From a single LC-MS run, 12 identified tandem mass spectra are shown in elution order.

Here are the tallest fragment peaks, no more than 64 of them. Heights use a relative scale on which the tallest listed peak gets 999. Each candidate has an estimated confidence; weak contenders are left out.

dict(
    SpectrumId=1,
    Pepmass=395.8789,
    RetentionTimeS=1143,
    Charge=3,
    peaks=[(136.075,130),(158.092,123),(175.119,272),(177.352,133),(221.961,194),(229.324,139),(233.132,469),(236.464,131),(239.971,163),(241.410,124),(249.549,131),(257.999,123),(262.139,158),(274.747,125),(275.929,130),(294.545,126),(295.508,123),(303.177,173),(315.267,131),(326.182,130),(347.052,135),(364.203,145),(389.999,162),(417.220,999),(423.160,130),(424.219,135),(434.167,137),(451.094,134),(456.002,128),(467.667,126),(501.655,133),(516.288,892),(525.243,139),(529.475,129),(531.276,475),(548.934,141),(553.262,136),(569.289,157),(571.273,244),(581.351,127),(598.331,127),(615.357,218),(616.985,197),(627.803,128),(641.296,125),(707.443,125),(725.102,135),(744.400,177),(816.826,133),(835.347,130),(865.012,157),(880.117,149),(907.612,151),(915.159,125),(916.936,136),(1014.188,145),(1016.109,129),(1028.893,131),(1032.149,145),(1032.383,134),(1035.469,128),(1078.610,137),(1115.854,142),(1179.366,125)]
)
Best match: EKSPEVVNQR
Estimated confidence: very strong
Modifications: none
Precursor mass error: -0.1 ppm
Backbone bonds with an ion: 6 of 9
From protein: cGMP-dependent protein kinase (CHLRE_12g493250v5, A8JDQ7)
Taxon: Chlamydomonas reinhardtii
Observed mass: 1184.615 Da
Assigned peaks: 158.092 is y1-NH3+, 175.119 is y1+, 303.177 is y2+, 417.220 is y3+, 424.219 is b4-H2O+, 516.288 is y4+, 553.262 is b5-H2O+, 571.273 is b5+, 598.331 is y5-NH3+, 615.357 is y5+, 744.400 is y6+

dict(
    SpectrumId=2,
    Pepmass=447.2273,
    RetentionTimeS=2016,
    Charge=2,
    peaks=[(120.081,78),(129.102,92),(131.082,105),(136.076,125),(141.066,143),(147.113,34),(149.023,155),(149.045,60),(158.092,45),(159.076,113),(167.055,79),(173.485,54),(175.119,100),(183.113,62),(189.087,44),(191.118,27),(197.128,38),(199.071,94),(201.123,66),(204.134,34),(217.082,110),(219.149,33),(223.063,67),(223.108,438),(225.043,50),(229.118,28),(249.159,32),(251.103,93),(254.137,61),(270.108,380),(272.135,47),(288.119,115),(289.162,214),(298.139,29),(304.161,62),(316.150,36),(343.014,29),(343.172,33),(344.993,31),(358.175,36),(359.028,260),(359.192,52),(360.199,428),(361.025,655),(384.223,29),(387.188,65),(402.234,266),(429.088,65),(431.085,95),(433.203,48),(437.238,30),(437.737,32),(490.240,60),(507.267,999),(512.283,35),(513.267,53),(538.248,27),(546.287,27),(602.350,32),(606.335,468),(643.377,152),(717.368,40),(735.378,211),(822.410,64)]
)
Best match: ASEVFAGGR
Estimated confidence: very strong
Modifications: none
Precursor mass error: -0.3 ppm
Backbone bonds with an ion: 7 of 8
Observed mass: 892.440 Da
Assigned peaks: 120.081 is imm F, 131.082 is a2+, 141.066 is b2-H2O+, 158.092 is y1-NH3+, 159.076 is b2+, 175.119 is y1+, 189.087 is internal SE-CO, 199.071 is internal SE-H2O, 201.123 is internal EV-CO, 217.082 is internal SE, 229.118 is internal EV, 254.137 is y5++, 270.108 is b3-H2O+, 272.135 is y3-NH3+, 288.119 is b3+, 289.162 is y3+, 298.139 is internal SEV-H2O, 316.150 is internal SEV, 343.172 is y4-NH3+, 359.192 is a4+, 360.199 is y4+, 387.188 is b4+, 490.240 is y5-NH3+, 507.267 is y5+, 606.335 is y6+, 717.368 is y7-H2O+, 735.378 is y7+, 822.410 is y8+

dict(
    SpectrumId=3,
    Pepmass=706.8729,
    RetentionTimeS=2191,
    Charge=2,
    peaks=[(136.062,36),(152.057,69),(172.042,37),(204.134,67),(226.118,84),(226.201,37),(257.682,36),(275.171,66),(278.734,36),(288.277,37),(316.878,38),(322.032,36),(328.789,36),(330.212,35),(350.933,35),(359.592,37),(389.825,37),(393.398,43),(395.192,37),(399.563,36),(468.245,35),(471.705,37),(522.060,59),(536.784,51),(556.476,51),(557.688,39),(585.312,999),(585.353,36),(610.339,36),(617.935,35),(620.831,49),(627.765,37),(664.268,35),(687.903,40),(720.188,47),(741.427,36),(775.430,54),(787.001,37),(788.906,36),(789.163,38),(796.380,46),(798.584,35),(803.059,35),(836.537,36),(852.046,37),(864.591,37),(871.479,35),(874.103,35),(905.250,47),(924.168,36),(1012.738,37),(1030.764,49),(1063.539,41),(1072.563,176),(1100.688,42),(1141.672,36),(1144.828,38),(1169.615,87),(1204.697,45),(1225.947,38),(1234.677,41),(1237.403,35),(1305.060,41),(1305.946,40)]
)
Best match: ATAPPAEGTTAAVAGK
Estimated confidence: strong
Modifications: none
Precursor mass error: +0.4 ppm
Backbone bonds with an ion: 7 of 15
From protein: Suppressor of forked domain-containing protein (CHLRE_16g670300v5, A0A2K3CUA0)
Taxon: Chlamydomonas reinhardtii
Observed mass: 1411.731 Da
Assigned peaks: 204.134 is y2+, 226.118 is b3-H2O+, 275.171 is y3+, 395.192 is internal PPAE, 536.784 is y12++, 585.312 is y13++, 620.831 is y14++, 775.430 is y9+, 796.380 is b9+, 1072.563 is y12+, 1169.615 is y13+

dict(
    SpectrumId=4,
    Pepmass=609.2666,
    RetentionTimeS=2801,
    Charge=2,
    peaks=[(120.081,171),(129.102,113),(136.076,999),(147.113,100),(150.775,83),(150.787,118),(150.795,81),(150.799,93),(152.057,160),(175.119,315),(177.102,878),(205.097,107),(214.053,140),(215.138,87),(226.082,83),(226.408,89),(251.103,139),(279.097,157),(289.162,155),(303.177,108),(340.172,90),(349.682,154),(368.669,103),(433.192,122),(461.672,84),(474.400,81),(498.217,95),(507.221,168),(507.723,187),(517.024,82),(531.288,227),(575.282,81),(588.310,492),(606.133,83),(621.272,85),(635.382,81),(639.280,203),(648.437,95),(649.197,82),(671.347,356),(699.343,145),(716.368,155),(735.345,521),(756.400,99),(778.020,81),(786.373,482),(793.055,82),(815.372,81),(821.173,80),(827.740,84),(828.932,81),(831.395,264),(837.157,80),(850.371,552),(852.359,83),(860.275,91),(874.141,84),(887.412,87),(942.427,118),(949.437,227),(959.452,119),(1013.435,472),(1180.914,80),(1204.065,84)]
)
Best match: GFYDGM(ox)EVQR
Estimated confidence: very strong
Modifications: oxidation on M6
Precursor mass error: +0.3 ppm
Backbone bonds with an ion: 6 of 9
From protein: peptidylprolyl isomerase (CHLRE_03g189800v5, A8IRU6)
Taxon: Chlamydomonas reinhardtii
Observed mass: 1216.519 Da
Assigned peaks: 120.081 is imm F, 136.076 is imm Y, 175.119 is y1+, 177.102 is a2+, 205.097 is b2+, 251.103 is internal YD-CO, 279.097 is internal YD, 303.177 is y2+, 498.217 is y8-H2O++, 507.221 is y8++, 507.723 is y8++ 13C, 531.288 is y4+, 671.347 is y6-CH4SO+, 735.345 is y6+, 786.373 is y7-CH4SO+, 850.371 is y7+, 949.437 is y8-CH4SO+, 1013.435 is y8+
Probably mixed in: TM(ox)KFDPEQDQGLENR, 3+, precursor 608.61. Ions: 289.162 is y2+, 588.310 is y5+, 639.280 is b5+, 716.368 is y6+, 831.395 is y7+, 959.452 is y8+

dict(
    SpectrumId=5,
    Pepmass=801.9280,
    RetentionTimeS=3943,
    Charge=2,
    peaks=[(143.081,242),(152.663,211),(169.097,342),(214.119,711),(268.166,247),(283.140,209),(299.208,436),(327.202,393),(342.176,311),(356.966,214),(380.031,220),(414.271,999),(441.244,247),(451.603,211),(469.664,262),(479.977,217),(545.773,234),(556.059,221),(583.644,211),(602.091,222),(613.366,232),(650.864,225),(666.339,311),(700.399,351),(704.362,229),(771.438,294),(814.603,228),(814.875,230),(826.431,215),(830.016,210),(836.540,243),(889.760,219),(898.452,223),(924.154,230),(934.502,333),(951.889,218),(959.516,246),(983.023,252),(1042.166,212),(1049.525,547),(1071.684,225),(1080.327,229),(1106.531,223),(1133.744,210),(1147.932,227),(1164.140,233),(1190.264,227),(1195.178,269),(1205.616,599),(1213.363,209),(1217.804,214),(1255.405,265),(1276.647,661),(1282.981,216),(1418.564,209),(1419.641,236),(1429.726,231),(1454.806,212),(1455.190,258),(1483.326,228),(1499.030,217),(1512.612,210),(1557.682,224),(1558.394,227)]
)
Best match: AAAIAGVDYASAQPAVK
Estimated confidence: very strong
Modifications: none
Precursor mass error: +0.1 ppm
Backbone bonds with an ion: 10 of 16
From protein: Alanine--tRNA ligase (CHLRE_08g368900v5, A0A2K3DH31)
Taxon: Chlamydomonas reinhardtii
Observed mass: 1601.841 Da
Assigned peaks: 143.081 is b2+, 214.119 is b3+, 268.166 is internal PAV, 299.208 is y3-H2O+, 327.202 is b4+, 414.271 is y4+, 613.366 is y6+, 700.399 is y7+, 771.438 is y8+, 934.502 is y9+, 1049.525 is y10+, 1205.616 is y12+, 1276.647 is y13+

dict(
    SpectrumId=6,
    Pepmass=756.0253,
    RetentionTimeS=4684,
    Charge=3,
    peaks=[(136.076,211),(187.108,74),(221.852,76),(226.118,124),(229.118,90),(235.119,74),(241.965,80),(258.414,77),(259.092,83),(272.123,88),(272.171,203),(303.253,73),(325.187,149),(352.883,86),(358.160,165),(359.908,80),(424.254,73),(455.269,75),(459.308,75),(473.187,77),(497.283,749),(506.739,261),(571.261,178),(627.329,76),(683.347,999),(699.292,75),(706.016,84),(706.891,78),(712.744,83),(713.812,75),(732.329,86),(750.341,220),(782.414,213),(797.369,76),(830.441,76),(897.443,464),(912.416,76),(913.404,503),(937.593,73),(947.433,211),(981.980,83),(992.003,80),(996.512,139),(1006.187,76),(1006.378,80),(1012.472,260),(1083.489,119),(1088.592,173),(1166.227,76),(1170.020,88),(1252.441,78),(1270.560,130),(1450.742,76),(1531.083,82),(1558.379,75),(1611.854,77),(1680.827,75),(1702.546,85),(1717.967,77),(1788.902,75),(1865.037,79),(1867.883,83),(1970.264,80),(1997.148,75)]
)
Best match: HPDAESLYVEEVDVGEPQPR
Estimated confidence: very strong
Modifications: none
Precursor mass error: -0.4 ppm
Backbone bonds with an ion: 11 of 19
From protein: methionine--tRNA ligase (CHLRE_02g087950v5, A0A2K3E124)
Taxon: Chlamydomonas reinhardtii
Observed mass: 2265.054 Da
Assigned peaks: 136.076 is imm Y, 226.118 is internal PQ, 229.118 is internal VE, 235.119 is b2+, 259.092 is internal EE, 272.123 is internal DVG, 272.171 is y2+, 358.160 is internal VEE, 473.187 is internal EEVD, 497.283 is y4+, 506.739 is b9++, 571.261 is b10++, 683.347 is y6+, 732.329 is b7-H2O+, 750.341 is b7+, 782.414 is y7+, 897.443 is y8+, 913.404 is b8+, 996.512 is y9+, 1012.472 is b9+, 1270.560 is b11+

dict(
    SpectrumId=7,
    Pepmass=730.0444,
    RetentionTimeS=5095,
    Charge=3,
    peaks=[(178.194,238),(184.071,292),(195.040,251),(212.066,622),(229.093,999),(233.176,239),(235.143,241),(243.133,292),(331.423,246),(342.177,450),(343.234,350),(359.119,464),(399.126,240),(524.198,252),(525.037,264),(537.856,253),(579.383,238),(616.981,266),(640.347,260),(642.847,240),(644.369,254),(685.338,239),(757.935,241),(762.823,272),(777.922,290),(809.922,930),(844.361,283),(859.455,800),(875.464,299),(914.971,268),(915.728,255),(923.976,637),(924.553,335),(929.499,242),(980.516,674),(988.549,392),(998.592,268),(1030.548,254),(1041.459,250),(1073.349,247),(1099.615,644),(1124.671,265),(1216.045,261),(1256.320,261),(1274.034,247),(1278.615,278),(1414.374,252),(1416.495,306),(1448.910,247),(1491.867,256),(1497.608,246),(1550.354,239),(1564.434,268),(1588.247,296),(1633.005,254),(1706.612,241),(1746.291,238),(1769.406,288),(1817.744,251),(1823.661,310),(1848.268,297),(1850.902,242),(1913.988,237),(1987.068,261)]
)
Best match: NNLEVTDDVSIIEAM(ox)GKPVK
Estimated confidence: strong
Modifications: oxidation on M15
Precursor mass error: +0.9 ppm
Backbone bonds with an ion: 8 of 19
From protein: 2-C-methyl-D-erythritol 4-phosphate cytidylyltransferase, chloroplastic (CHLRE_16g679669v5, A8JAC5)
Taxon: Chlamydomonas reinhardtii
Observed mass: 2187.111 Da
Assigned peaks: 212.066 is b2-NH3+, 229.093 is b2+, 342.177 is b3+, 343.234 is y3+, 644.369 is y12++, 777.922 is y15-CH4SO++, 809.922 is y15++, 859.455 is y16++, 875.464 is y8+, 914.971 is y17-H2O++, 923.976 is y17++, 924.553 is y9-CH4SO+, 980.516 is y18++, 988.549 is y9+, 1124.671 is y11-CH4SO+

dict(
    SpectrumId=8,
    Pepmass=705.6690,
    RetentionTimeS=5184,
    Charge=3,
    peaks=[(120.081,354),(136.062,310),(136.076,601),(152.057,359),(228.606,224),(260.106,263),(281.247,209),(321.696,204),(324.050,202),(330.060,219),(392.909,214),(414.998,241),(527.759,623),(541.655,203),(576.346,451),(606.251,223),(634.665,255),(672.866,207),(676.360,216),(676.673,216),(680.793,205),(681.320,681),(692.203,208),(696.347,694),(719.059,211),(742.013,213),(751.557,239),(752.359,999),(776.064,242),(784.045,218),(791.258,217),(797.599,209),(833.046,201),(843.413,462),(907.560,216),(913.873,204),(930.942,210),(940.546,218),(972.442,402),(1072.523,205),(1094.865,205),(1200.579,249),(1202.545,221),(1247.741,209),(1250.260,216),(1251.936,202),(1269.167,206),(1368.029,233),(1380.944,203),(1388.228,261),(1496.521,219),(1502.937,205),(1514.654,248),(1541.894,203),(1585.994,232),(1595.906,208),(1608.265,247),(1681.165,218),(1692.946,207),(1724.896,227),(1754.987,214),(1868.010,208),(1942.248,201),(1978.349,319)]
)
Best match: HGPGLYAFATGAGYAGEYAGGK
Estimated confidence: strong
Modifications: none
Precursor mass error: -0.3 ppm
Backbone bonds with an ion: 7 of 21
From protein: Flagellar radial spoke protein 1 (RSP1, Q27YU0)
Taxon: Chlamydomonas reinhardtii
Observed mass: 2113.985 Da
Assigned peaks: 120.081 is imm F, 136.076 is imm Y, 527.759 is b11-H2O++, 681.320 is y7+, 696.347 is b7+, 752.359 is y8+, 843.413 is b8+, 972.442 is y10+, 1072.523 is b11+, 1200.579 is b13+

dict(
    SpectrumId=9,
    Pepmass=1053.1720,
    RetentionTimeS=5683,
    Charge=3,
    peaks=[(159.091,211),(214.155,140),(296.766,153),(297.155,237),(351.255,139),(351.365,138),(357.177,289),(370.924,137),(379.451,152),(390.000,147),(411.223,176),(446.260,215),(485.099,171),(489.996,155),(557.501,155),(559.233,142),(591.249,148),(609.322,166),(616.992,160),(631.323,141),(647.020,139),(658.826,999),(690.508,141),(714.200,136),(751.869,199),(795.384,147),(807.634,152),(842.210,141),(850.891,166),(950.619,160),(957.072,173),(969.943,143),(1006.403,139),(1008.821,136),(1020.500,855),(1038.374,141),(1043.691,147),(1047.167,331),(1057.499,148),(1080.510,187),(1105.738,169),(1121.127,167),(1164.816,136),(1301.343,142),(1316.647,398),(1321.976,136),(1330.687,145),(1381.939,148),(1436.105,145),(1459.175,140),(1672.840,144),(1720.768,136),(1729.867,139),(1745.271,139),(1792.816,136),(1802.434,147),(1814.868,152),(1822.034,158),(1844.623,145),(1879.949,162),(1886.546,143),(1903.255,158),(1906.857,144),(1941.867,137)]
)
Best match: QLDVEVEGGGLKEDDAWPAQPQDAYGLEK
Estimated confidence: strong
Modifications: none
Precursor mass error: +1.7 ppm
Backbone bonds with an ion: 7 of 28
From protein: NAD-dependent epimerase/dehydratase domain-containing protein (CHLRE_01g019250v5, A8HPS2)
Taxon: Chlamydomonas reinhardtii
Observed mass: 3156.494 Da
Assigned peaks: 159.091 is imm W, 214.155 is a2+, 297.155 is internal PAQ, 357.177 is b3+, 446.260 is y4+, 609.322 is y5+, 658.826 is y12++, 751.869 is y13++, 795.384 is y7+, 1020.500 is y9+, 1047.167 is prec-H2O+++, 1080.510 is b11-NH3+, 1316.647 is y12+

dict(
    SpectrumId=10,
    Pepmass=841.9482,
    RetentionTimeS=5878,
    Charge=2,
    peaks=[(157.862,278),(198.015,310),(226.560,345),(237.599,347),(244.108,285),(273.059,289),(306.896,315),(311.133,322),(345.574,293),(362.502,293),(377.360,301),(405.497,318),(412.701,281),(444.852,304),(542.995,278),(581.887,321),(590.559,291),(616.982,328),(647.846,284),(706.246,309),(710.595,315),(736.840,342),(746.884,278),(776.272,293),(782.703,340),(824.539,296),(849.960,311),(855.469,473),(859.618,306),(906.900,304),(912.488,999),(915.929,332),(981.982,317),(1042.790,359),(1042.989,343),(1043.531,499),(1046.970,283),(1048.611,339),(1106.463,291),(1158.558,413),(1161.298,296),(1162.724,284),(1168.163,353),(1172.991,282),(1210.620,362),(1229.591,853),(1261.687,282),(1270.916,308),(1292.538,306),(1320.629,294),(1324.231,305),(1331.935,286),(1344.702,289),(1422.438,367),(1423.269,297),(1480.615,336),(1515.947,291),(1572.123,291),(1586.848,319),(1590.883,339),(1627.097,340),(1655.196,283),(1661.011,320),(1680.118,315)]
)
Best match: VGLALADMGPGGDVVVGR
Estimated confidence: strong
Modifications: none
Precursor mass error: -0.2 ppm
Backbone bonds with an ion: 5 of 17
From protein: Ketopantoate reductase N-terminal domain-containing protein (CHLRE_10g435850v5, A0A2K3DA63)
Taxon: Chlamydomonas reinhardtii
Observed mass: 1681.882 Da
Assigned peaks: 855.469 is y9+, 912.488 is y10+, 1043.531 is y11+, 1158.558 is y12+, 1229.591 is y13+

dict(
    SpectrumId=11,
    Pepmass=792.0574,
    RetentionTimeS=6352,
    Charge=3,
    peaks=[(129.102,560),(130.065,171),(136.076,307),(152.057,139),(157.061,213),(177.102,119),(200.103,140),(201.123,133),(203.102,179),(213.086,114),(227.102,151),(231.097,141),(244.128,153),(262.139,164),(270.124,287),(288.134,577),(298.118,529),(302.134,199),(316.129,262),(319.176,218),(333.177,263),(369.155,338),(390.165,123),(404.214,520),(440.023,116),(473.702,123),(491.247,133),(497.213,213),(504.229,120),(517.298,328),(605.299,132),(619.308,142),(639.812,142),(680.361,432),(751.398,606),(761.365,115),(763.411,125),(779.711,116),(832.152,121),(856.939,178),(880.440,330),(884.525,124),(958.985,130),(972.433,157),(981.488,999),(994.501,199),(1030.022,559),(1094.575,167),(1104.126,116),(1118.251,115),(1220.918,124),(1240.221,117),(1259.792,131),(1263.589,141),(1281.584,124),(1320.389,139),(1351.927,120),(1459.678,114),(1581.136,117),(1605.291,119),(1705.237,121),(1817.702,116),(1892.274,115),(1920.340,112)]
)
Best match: EWAAGFKPEYTITEAYLAADK
Estimated confidence: very strong
Modifications: none
Precursor mass error: -1.1 ppm
Backbone bonds with an ion: 13 of 20
From protein: PPM-type phosphatase domain-containing protein (CHLRE_08g365632v5, A0A2K3DGU8)
Taxon: Chlamydomonas reinhardtii
Observed mass: 2373.150 Da
Assigned peaks: 129.102 is y1-H2O+, 136.076 is imm Y, 200.103 is internal AAG, 203.102 is internal TE-CO, 213.086 is internal TE-H2O, 227.102 is internal PE, 231.097 is internal TE, 244.128 is y2-H2O+, 262.139 is y2+, 288.134 is a2+, 298.118 is b2-H2O+, 302.134 is internal TEA, 316.129 is b2+, 333.177 is y3+, 369.155 is b3-H2O+, 390.165 is internal PEY, 404.214 is y4+, 491.247 is y9++, 497.213 is b5-H2O+, 517.298 is y5+, 680.361 is y6+, 751.398 is y7+, 856.939 is y15++, 880.440 is y8+, 958.985 is y17++, 981.488 is y9+, 994.501 is y18++, 1030.022 is y19++, 1094.575 is y10+

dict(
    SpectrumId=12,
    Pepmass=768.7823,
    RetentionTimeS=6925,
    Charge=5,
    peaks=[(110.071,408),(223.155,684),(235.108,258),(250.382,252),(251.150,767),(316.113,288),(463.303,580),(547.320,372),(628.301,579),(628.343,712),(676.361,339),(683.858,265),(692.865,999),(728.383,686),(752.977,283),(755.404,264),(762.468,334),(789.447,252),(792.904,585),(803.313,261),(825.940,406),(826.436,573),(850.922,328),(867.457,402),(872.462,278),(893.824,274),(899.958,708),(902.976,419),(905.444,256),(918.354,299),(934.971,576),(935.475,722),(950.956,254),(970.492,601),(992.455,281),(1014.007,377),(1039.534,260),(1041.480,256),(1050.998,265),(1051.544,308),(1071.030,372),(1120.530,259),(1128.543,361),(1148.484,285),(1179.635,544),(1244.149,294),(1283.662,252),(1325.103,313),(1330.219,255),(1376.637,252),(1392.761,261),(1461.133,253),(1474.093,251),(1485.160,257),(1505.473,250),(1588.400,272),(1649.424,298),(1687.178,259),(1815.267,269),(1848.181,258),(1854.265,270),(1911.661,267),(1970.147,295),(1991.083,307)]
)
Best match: HLVIPHLGASTEEAEDNSAAM(ox)AAETVKDFLETGTIR
Estimated confidence: strong
Modifications: oxidation on M21
Precursor mass error: +1.8 ppm
Backbone bonds with an ion: 16 of 35
From protein: Phosphoglycerate dehydrogenase (CHLRE_07g344400v5, A0A2K3DKV5)
Taxon: Chlamydomonas reinhardtii
Observed mass: 3838.875 Da
Assigned peaks: 110.071 is imm H, 223.155 is a2+, 251.150 is b2+, 316.113 is internal AED, 463.303 is b4+, 547.320 is y5+, 628.343 is b12++, 676.361 is y6+, 683.858 is b13-H2O++, 692.865 is b13++, 728.383 is b14++, 789.447 is y7+, 792.904 is b15++, 825.940 is y15++, 826.436 is y15++ 13C, 902.976 is y17-CH4SO++, 934.971 is y17++, 935.475 is y17++ 13C, 950.956 is b18++, 970.492 is y18++, 1014.007 is y19++, 1051.544 is y9+, 1071.030 is y20++, 1128.543 is y21++, 1179.635 is y10+

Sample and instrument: This one is from Chlamydomonas reinhardtii. Soluble secretome of mating Chlamydomonas reinhardtii gametes (plus and minus mixed) was analysed to find proteases and cleaved extracellular matrix proteins such as pherophorins. Proteins were fractionated by SDS-PAGE gel slices and identified by LC-MS/MS. Runs are replicate secretome preparations without a comparison between conditions. Conditions of this sample: material: soluble secretome of mating gametes; extract: SDS-PAGE gel slice, tryptic digest. Proteolytic enzyme: trypsin. Run on Orbitrap Fusion.